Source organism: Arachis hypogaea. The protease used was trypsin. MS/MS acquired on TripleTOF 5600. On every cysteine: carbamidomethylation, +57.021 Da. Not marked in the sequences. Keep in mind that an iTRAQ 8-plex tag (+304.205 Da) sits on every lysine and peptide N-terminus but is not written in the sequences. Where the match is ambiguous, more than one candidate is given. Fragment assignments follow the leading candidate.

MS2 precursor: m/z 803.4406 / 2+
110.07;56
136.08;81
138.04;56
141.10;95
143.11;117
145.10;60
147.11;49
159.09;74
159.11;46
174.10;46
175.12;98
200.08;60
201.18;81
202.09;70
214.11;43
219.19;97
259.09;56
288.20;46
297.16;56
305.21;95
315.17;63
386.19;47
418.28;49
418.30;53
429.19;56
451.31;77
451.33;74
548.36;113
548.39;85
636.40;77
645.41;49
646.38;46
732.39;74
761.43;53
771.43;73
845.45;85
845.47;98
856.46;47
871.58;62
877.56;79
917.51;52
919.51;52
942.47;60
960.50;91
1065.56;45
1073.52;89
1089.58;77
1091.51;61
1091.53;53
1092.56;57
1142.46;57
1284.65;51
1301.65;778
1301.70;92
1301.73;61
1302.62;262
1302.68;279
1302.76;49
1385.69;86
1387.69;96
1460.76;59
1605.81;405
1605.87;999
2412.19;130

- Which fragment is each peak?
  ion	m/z
y1	175.12
y2	288.20
y6	732.39
y7	845.47
y8	960.50
y9	1091.53
b4	761.43
y8-H2O	942.47
y9-H2O	1073.52
b9-NH3	1301.65
imm W	159.09

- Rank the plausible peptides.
  PLMDLSGWNLR, 0.99

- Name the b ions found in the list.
  b4.

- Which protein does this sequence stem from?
  RCC1-like domain-containing protein (Ahy_A08g037615, A0A445BRB1), residues 363 to 373 (other genes whose proteins hold it: 1).

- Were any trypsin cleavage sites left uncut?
  Missed sites: 0.

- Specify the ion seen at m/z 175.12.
  For m/z 175.12, the assignment is y1: the last residue (R), charge 1+.